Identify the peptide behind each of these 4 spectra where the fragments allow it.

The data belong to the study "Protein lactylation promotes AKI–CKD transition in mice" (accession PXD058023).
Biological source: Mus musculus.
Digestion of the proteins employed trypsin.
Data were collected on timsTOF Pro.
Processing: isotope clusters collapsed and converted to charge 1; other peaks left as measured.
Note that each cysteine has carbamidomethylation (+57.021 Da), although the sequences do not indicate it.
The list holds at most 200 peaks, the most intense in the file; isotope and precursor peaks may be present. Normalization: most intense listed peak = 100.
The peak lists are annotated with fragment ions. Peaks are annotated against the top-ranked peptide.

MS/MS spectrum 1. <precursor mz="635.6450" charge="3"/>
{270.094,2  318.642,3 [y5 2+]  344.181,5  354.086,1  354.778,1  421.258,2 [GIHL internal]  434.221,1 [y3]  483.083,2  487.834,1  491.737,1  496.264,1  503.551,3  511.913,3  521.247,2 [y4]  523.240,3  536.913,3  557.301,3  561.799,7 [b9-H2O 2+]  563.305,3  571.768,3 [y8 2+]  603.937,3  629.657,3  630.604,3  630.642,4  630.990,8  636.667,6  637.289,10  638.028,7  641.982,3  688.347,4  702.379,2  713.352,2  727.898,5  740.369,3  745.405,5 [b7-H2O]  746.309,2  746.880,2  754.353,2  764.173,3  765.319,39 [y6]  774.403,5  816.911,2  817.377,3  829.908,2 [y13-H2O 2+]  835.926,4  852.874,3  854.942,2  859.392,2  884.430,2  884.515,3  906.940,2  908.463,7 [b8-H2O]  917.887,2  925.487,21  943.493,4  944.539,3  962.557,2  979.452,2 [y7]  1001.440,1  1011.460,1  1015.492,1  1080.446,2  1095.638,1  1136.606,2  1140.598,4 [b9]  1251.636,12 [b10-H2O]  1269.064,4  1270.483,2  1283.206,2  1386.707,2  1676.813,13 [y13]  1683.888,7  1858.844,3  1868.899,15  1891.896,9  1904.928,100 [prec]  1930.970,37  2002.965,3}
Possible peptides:
1) EVGIHLNYK(+86.04)EDSCVR (tentative, 40%)
Precursor neutral mass: 1903.913 Da

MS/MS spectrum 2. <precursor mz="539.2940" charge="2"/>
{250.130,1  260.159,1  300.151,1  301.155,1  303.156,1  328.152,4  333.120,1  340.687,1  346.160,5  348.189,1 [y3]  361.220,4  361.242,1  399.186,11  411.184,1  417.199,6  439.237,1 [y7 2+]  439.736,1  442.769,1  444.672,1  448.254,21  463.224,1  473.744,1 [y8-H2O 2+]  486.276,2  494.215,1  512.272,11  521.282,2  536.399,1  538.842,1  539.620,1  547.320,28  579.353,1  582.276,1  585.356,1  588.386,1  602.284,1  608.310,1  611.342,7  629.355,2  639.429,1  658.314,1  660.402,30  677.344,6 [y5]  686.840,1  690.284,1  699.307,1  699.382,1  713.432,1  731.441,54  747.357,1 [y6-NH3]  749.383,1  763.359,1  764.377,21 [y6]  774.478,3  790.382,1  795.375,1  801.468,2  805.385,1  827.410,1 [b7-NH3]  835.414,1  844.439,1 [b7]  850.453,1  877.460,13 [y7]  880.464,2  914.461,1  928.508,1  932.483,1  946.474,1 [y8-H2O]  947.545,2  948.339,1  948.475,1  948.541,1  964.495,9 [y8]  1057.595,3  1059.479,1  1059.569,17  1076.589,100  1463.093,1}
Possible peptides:
1) LSISK(+86.04)DNSK (doubtful, 35%)
2) LSISKDNSK(+86.04) (doubtful, 5%)
The doubt is over which residue is modified.
Precursor neutral mass: 1076.573 Da

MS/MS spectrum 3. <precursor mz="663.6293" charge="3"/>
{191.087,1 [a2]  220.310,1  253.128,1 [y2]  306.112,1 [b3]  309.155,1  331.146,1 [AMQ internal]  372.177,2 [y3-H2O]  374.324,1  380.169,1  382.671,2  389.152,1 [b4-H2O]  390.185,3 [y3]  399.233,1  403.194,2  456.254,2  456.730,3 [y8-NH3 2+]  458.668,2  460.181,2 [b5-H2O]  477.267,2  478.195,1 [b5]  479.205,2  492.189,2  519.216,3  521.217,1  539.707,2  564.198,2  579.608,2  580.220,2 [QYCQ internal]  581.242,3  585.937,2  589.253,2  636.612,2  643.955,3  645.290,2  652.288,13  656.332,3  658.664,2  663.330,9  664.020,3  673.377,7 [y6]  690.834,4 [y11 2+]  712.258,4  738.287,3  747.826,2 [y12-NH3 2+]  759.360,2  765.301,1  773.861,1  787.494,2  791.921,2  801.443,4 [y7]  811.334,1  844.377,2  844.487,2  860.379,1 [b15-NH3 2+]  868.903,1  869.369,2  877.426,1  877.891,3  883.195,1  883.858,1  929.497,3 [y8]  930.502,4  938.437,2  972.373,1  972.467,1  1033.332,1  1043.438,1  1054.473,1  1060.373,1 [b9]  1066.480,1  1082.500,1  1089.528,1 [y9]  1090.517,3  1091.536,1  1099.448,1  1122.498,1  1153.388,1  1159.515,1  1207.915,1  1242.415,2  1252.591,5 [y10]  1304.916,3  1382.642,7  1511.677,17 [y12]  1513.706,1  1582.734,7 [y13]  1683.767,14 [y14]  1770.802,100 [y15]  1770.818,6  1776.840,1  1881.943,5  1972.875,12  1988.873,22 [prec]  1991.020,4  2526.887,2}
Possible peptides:
1) SMSTAMQYCQQGLIHPH (confident, 99%)
Chemical formula: C83H129N25O26S3; Backbone bonds with an ion: 12 of 16; Precursor neutral mass: 1987.866 Da

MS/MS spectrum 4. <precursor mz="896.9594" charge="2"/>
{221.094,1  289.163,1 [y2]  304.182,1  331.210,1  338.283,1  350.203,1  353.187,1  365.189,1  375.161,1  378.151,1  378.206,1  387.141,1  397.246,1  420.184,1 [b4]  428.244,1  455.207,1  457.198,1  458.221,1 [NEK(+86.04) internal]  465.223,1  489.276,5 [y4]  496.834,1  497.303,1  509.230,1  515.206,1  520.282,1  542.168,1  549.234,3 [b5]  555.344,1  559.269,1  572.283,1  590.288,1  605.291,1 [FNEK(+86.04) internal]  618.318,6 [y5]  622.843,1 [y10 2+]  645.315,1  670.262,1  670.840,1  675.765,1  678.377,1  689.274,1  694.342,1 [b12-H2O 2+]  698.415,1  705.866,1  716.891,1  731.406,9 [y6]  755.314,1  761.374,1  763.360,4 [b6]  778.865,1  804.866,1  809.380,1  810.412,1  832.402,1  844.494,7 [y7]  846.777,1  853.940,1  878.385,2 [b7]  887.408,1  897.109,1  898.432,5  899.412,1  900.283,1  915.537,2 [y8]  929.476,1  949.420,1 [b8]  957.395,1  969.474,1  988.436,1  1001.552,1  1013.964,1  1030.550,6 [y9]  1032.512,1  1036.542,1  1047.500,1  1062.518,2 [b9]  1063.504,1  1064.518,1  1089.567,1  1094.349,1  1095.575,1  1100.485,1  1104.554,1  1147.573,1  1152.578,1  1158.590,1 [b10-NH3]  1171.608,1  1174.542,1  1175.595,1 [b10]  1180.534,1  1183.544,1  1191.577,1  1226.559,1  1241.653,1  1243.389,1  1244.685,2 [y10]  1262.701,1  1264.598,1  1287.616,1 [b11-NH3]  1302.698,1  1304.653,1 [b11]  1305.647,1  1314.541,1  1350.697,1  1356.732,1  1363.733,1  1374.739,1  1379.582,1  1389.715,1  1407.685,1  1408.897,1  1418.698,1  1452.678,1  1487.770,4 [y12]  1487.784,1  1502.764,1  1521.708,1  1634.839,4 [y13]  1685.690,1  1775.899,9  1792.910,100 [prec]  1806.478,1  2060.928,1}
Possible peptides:
1) SAFNEK(+86.04)DALLETVNR (fairly confident, 90%)
Chemical formula: C77H125N21O28; Backbone bonds with an ion: 11 of 14; Precursor neutral mass: 1791.904 Da